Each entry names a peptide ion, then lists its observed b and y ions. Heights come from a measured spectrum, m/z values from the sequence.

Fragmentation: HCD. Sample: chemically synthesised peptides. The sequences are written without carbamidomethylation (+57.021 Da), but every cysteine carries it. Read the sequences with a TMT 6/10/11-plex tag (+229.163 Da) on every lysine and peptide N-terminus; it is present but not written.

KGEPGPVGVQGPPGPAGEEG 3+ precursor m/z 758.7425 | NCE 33
picco 205.082 int. 40 <y2+>
picco 294.218 int. 20 <b1++>
picco 387.250 int. 60 <b3++>
picco 391.146 int. 20 <y4+>
picco 464.287 int. 70 <b5++>
picco 512.813 int. 20 <b6++>
picco 559.236 int. 110 <y6+>
picco 562.347 int. 160 <b7++>
picco 587.428 int. 40 <b1+>
picco 590.858 int. 519 <b8++>
picco 616.257 int. 20 <y7+>
picco 640.392 int. 400 <b9++>
picco 704.422 int. 549 <b10++>
picco 713.310 int. 110 <y8+>
picco 732.932 int. 999 <b11++>
picco 773.492 int. 100 <b3+>
picco 781.459 int. 80 <b12++>
picco 810.363 int. 150 <y9+>
picco 858.496 int. 230 <b14++>
picco 867.384 int. 40 <y10+>
picco 927.566 int. 30 <b5+>
picco 942.541 int. 30 <b16++>
picco 1123.688 int. 30 <b7+>
picco 1180.709 int. 20 <b8+>
picco 1279.777 int. 40 <b9+>
picco 1407.836 int. 30 <b10+>
picco 1464.858 int. 30 <b11+>

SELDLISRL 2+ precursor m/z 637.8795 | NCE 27
picco 132.102 int. 10 <y1+>
picco 288.203 int. 30 <y2+>
picco 317.202 int. 80 <b1+>
picco 375.235 int. 70 <y3+>
picco 446.245 int. 150 <b2+>
picco 488.319 int. 60 <y4+>
picco 559.329 int. 60 <b3+>
picco 572.332 int. 559 <b8++>
picco 601.403 int. 989 <y5+>
picco 674.356 int. 999 <b4+>
picco 716.430 int. 30 <y6+>
picco 787.440 int. 140 <b5+>
picco 900.524 int. 110 <b6+>
picco 958.557 int. 30 <y8+>
picco 987.556 int. 30 <b7+>

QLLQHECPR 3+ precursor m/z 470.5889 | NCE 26
picco 175.119 int. 20 <y1+>
picco 272.172 int. 110 <y2+>
picco 349.656 int. 779 <y5++>
picco 358.229 int. 180 <b1+>
picco 413.685 int. 70 <y6++>
picco 425.261 int. 380 <b5++>
picco 432.202 int. 420 <y3+>
picco 471.313 int. 589 <b2+>
picco 489.782 int. 310 <b6++>
picco 561.245 int. 959 <y4+>
picco 569.797 int. 150 <b7++>
picco 584.397 int. 859 <b3+>
picco 698.304 int. 999 <y5+>
picco 712.456 int. 819 <b4+>
picco 826.362 int. 250 <y6+>

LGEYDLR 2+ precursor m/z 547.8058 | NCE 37
picco 175.119 int. 410 <y1+>
picco 288.203 int. 999 <y2+>
picco 343.254 int. 120 <b1+>
picco 400.276 int. 50 <b2+>
picco 403.230 int. 20 <y3+>
picco 529.318 int. 260 <b3+>
picco 566.293 int. 90 <y4+>
picco 692.382 int. 100 <b4+>
picco 695.336 int. 10 <y5+>
picco 752.357 int. 150 <y6+>
picco 807.409 int. 949 <b5+>
picco 920.493 int. 100 <b6+>

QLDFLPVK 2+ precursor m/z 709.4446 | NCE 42
picco 358.229 int. 859 <b1+>
picco 376.276 int. 799 <y1+>
picco 471.313 int. 170 <b2+>
picco 475.344 int. 90 <y2+>
picco 572.397 int. 999 <y3+>
picco 586.340 int. 969 <b3+>
picco 685.481 int. 110 <y4+>
picco 733.408 int. 420 <b4+>
picco 832.549 int. 80 <y5+>
picco 846.492 int. 230 <b5+>
picco 943.545 int. 20 <b6+>
picco 947.576 int. 40 <y6+>
picco 1042.613 int. 20 <b7+>
picco 1060.660 int. 40 <y7+>

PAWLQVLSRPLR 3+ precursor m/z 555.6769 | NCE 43
picco 175.119 int. 719 <y1+>
picco 193.132 int. 10 <y3++>
picco 271.182 int. 30 <y4++>
picco 288.203 int. 20 <y2+>
picco 314.698 int. 40 <y5++>
picco 327.223 int. 20 <b1+>
picco 385.256 int. 420 <y3+>
picco 398.260 int. 719 <b2+>
picco 420.774 int. 50 <y7++>
picco 484.804 int. 60 <y8++>
picco 541.357 int. 130 <y4+>
picco 584.339 int. 999 <b3+>
picco 628.389 int. 70 <y5+>
picco 634.385 int. 140 <y10++>
picco 640.887 int. 80 <b9++>
picco 669.904 int. 90 <y11++>
picco 689.414 int. 40 <b10++>
picco 697.423 int. 500 <b4+>
picco 741.473 int. 100 <y6+>
picco 745.956 int. 130 <b11++>
picco 825.482 int. 310 <b5+>
picco 840.541 int. 70 <y7+>
picco 924.550 int. 70 <b6+>
picco 968.600 int. 70 <y8+>
picco 1081.684 int. 50 <y9+>
picco 1124.667 int. 20 <b8+>
picco 1338.800 int. 20 <y11+>

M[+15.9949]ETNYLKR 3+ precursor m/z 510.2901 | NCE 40
picco 175.119 int. 999 <y1+>
picco 266.692 int. 41 <y2++>
picco 323.234 int. 68 <y3++>
picco 377.206 int. 55 <b1+>
picco 404.766 int. 123 <y4++>
picco 461.787 int. 794 <y5++>
picco 506.248 int. 68 <b2+>
picco 512.311 int. 520 <y6++>
picco 532.377 int. 41 <y2+>
picco 576.832 int. 657 <y7++>
picco 607.296 int. 27 <b3+>
picco 645.461 int. 27 <y3+>
picco 677.876 int. 14 <b7++>
picco 721.339 int. 110 <b4+>
picco 808.524 int. 41 <y4+>
picco 884.402 int. 27 <b5+>
picco 922.567 int. 41 <y5+>
picco 1023.615 int. 41 <y6+>

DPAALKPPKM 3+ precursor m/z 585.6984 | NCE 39
picco 345.197 int. 999 <b1+>
picco 351.215 int. 50 <y4++>
picco 442.250 int. 60 <b2+>
picco 507.316 int. 100 <y2+>
picco 513.287 int. 120 <b3+>
picco 527.837 int. 340 <b6++>
picco 529.843 int. 90 <y5++>
picco 576.363 int. 20 <b7++>
picco 584.324 int. 250 <b4+>
picco 604.369 int. 280 <y3+>
picco 621.904 int. 60 <y7++>
picco 657.423 int. 30 <y8++>
picco 697.408 int. 140 <b5+>
picco 701.422 int. 969 <y4+>
picco 705.949 int. 290 <y9++>
picco 1054.666 int. 20 <b6+>
picco 1058.680 int. 30 <y5+>

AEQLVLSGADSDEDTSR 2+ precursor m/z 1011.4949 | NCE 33
picco 175.119 int. 310 <y1+>
picco 262.151 int. 100 <y2+>
picco 301.207 int. 340 <b1+>
picco 363.199 int. 939 <y3+>
picco 430.250 int. 619 <b2+>
picco 478.226 int. 190 <y4+>
picco 558.308 int. 999 <b3+>
picco 607.268 int. 609 <y5+>
picco 671.393 int. 989 <b4+>
picco 722.295 int. 50 <y6+>
picco 770.461 int. 749 <b5+>
picco 809.327 int. 769 <y7+>
picco 883.545 int. 310 <b6+>
picco 924.354 int. 60 <y8+>
picco 970.577 int. 110 <b7+>
picco 995.391 int. 30 <y9+>
picco 1027.599 int. 70 <b8+>
picco 1052.413 int. 170 <y10+>
picco 1098.636 int. 50 <b9+>
picco 1139.445 int. 300 <y11+>
picco 1213.663 int. 140 <b10+>
picco 1252.529 int. 300 <y12+>
picco 1300.695 int. 20 <b11+>
picco 1351.597 int. 250 <y13+>
picco 1415.722 int. 60 <b12+>
picco 1464.681 int. 130 <y14+>
picco 1592.740 int. 80 <y15+>
picco 1659.791 int. 70 <b14+>
picco 1721.782 int. 80 <y16+>

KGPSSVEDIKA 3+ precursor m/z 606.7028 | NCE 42
picco 294.218 int. 100 <b1++>
picco 322.728 int. 160 <b2++>
picco 414.771 int. 240 <b4++>
picco 447.313 int. 450 <y2+>
picco 458.287 int. 400 <b5++>
picco 507.821 int. 100 <b6++>
picco 560.397 int. 559 <y3+>
picco 572.342 int. 190 <b7++>
picco 587.428 int. 230 <b1+>
picco 629.856 int. 999 <b8++>
picco 644.450 int. 70 <b2+>
picco 675.424 int. 210 <y4+>
picco 686.398 int. 70 <b9++>
picco 804.466 int. 190 <y5+>
picco 828.534 int. 50 <b4+>
picco 903.535 int. 50 <y6+>
picco 915.566 int. 70 <b5+>
picco 990.567 int. 50 <y7+>
picco 1014.635 int. 30 <b6+>
picco 1077.599 int. 30 <y8+>
picco 1143.677 int. 40 <b7+>
picco 1174.652 int. 20 <y9+>
picco 1231.673 int. 90 <y10+>
picco 1258.704 int. 210 <b8+>
picco 1371.788 int. 30 <b9+>